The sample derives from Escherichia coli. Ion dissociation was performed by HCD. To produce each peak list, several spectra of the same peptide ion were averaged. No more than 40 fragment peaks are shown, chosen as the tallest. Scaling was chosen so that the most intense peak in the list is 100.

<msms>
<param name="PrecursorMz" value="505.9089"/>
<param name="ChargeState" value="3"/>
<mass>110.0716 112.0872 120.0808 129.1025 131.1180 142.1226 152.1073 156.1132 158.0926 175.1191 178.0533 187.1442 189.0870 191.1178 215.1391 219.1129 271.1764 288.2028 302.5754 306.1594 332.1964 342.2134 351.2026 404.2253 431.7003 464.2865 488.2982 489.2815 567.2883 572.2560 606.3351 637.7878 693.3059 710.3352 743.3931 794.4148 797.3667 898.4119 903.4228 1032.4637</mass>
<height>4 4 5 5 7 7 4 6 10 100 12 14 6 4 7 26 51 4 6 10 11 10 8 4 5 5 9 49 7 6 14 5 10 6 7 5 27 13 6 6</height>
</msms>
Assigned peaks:
- y1, 175.1191
- y5, 606.3351
- y11-NH3++, 693.3059
- y1-NH3, 158.0926
- y6, 743.3931
- y7, 903.4228
- y8, 1032.4637
- y9-NH3++, 572.2560
- y10++, 637.7878
- immonium F, 120.0808
- immonium H, 110.0716
- immonium R-NH3, 112.0872
Interpretation: IQNQEC(+57.02)HGFINR, very strong
PTMs: carbamidomethylation on C6
Chemical formula: C63H98N22O20S
Matched intensity: 35%
Backbone bonds with an ion: 6 of 11
Order not shown by the fragments: I1-Q2, N3-Q4, G8-N11